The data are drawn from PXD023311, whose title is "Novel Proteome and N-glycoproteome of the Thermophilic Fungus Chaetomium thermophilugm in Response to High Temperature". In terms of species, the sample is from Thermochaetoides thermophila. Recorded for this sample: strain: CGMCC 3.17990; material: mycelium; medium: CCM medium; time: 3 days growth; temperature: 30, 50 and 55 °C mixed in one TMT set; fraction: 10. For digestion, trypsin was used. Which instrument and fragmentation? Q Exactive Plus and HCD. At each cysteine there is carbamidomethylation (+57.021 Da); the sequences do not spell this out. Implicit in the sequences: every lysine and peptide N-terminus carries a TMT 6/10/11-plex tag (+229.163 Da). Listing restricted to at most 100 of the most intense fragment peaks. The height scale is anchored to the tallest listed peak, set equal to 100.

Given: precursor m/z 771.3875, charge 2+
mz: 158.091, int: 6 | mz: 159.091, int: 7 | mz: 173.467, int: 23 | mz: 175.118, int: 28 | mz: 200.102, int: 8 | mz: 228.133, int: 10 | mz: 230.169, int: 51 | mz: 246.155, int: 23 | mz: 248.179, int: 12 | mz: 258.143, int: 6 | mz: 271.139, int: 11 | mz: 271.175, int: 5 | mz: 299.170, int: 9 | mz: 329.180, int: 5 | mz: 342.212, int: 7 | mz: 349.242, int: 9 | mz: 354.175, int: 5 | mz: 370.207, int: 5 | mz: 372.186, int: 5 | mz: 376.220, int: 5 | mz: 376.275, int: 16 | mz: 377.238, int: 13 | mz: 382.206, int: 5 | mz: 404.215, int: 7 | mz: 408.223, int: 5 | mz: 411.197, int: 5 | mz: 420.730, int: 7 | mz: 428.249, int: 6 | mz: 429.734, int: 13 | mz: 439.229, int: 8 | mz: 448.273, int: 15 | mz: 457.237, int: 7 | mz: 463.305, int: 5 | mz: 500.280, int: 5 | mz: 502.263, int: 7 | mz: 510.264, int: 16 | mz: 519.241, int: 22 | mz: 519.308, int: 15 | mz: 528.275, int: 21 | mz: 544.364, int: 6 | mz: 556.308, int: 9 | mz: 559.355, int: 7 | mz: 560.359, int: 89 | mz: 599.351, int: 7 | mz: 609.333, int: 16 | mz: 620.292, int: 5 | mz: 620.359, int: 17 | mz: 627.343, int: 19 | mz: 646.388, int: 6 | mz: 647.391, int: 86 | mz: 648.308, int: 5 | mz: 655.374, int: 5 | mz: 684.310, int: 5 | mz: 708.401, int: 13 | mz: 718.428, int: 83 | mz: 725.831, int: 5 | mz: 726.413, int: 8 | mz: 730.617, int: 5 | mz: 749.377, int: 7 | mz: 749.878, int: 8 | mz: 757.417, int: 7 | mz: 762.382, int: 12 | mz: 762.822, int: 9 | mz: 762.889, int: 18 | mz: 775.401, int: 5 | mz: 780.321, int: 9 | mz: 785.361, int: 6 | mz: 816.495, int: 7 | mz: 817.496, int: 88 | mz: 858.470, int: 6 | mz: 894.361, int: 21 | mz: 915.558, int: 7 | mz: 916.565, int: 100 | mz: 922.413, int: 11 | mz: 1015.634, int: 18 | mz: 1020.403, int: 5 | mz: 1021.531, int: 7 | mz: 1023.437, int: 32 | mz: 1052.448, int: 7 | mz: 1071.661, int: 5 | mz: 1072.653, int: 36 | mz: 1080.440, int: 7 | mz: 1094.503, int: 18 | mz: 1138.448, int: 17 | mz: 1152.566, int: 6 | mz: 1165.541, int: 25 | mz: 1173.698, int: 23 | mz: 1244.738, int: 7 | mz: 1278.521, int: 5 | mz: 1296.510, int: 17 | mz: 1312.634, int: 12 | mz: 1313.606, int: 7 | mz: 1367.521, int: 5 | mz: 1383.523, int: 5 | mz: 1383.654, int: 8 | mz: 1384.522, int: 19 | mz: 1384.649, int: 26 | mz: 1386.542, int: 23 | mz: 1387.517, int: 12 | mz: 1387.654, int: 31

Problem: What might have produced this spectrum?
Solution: FAATHTYMSQR, 0.99

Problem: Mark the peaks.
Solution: 175.118 (y1), 684.310 (y5), 785.361 (y6), 922.413 (y7), 1094.503 (y9), 1165.541 (y10), 377.238 (b1), 448.273 (b2), 519.308 (b3), 620.359 (b4), 757.417 (b5), 858.470 (b6), 429.734 (b6++), 1021.531 (b7), 1152.566 (b8), 158.091 (y1-NH3), 370.207 (b5-H2O++), 420.730 (b6-H2O++), 502.263 (b7-H2O++), 349.242 (a1), 762.382 (parent-H2O++), 230.169 (tag ion), 762.889 (parent-H2O++ 13C)

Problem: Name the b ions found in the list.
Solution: b1, b2, b3, b4, b5, b6, b7 and b8.

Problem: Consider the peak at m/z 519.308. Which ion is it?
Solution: At m/z 519.308: b3, corresponding to the first 3 residues (FAA), charge 1+.

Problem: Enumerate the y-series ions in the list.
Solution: y1, y5, y6, y7, y9 and y10.

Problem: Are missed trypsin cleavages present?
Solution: Zero.